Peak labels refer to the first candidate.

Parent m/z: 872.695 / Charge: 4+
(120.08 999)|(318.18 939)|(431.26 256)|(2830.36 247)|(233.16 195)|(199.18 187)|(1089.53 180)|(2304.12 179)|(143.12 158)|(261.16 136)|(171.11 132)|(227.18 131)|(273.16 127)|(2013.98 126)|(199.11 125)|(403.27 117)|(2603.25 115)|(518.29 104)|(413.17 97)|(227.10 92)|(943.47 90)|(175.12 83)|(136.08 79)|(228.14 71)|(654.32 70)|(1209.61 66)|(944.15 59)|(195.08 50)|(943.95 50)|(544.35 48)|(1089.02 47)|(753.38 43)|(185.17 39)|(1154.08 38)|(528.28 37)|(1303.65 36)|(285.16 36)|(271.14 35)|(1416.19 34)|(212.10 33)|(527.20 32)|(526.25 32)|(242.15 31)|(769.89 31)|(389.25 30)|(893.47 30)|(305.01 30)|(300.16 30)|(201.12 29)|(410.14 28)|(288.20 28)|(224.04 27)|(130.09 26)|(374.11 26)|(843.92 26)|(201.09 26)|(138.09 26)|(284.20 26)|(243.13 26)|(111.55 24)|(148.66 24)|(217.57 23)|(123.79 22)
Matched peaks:
- F immonium, 120.08
- Y immonium, 136.08
- a2, 143.12
- b2, 171.11
- y1, 175.12
- internal-PE-CO, 199.11
- internal-II-CO, 199.18
- internal-TV, 201.12
- internal-NP, 212.10
- internal-PE, 227.10
- internal-II, 227.18
- internal-IN, 228.14
- internal-LF-CO, 233.16
- internal-LQ, 242.15
- internal-EL, 243.13
- internal-LF, 261.16
- y2, 288.20
- internal-GEL, 300.16
- b3, 318.18
- y3, 389.25
- a4, 403.27
- internal-PEGE, 413.17
- b4, 431.26
- y4, 518.29
- internal-PEGEL, 526.25
- b5, 544.35
- y13^2, 769.89
- y16^2, 943.47
- y24^3, 944.15
- y18^2, 1089.02
- y20^2, 1209.61
- y17, 2013.98
- y24, 2830.36
ID: GLFIINPEGELQYQTVFHNNIGRDVDETLR
Certainty: 0.90
Other possibilities: none found
Modifications: none | Calculated mass: 3486.7532 Da | Matched intensity: 77% | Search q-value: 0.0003 | Protein: Putative peroxiredoxin YkuU (ykuU, O34564) | Residues: 129-158 | Taxon: Bacillus subtilis

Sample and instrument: Sampled organism(s): Bacillus subtilis subsp. subtilis str. 168. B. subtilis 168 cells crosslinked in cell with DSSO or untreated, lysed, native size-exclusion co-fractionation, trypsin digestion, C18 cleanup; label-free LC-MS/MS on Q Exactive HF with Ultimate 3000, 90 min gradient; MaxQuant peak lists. Conditions of this sample: strain: 168. Proteins were subjected to digestion with trypsin.